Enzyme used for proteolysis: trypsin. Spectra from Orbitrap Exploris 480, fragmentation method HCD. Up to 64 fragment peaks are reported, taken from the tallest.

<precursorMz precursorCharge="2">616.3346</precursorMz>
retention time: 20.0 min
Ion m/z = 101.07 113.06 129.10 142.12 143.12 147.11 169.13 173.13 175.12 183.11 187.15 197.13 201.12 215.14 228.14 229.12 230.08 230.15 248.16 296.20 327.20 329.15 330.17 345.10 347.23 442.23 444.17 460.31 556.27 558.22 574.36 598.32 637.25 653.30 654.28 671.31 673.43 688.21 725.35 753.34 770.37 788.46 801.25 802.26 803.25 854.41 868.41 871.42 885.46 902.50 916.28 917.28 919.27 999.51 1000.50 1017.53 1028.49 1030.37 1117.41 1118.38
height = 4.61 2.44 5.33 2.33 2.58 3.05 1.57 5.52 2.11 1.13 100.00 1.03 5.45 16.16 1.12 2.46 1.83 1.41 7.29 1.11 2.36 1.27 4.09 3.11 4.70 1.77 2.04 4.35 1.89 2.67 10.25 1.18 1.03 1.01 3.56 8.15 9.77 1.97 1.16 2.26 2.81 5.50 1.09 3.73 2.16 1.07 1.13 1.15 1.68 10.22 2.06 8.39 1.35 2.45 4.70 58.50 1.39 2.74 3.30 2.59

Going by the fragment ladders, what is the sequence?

Charge 2+ and m/z 616.3346 put the neutral mass of the precursor at 1230.655 Da.

Beginning at water plus a proton (19.018), read the y ions from the C-terminus:
y1 147.11: +128.09 = K
y2 248.16: +101.05 = T
y3 347.23: +99.07 = V
y4 460.31: +113.08 = L/I
y5 574.36: +114.05 = N
y6 673.43: +99.07 = V
y7 788.46: +115.03 = D
y8 902.50: +114.04 = N
y9 1017.53: +115.03 = D
Subtracting the last y ion from MH+: 214.13 = a gap that could be L/I + T

b-ion ladder, read starting at the N-terminus, from a single proton (1.007):
b2 215.14: +214.13 = a gap that could be L/I + T
b3 330.17: +115.03 = D

From these steps alone: (214.13 Da)DNDVNLVTK. Read L as L or I.

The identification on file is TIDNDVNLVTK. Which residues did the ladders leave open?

- TI: calculated 214.132, observed 214.13
The whole peptide comes to 1230.646 Da, against 1230.655 measured.

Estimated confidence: 0.99
Assigned peaks:
129.10 y1-18
147.11 y1
173.13 VT-28 internal
183.11 VT-18 internal
187.15 a2
197.13 b2-18
201.12 VT internal
215.14 b2
228.14 NL internal
229.12 ID internal
230.08 DN internal
230.15 y2-18
248.16 y2
327.20 VNL internal
329.15 NDV internal
330.17 b3
345.10 DND internal
347.23 y3
442.23 DVNL internal
444.17 DNDV internal
460.31 y4
574.36 y5
673.43 y6
788.46 y7
868.41 b8-17
902.50 y8
999.51 y9-18
1000.50 y9-17
1017.53 y9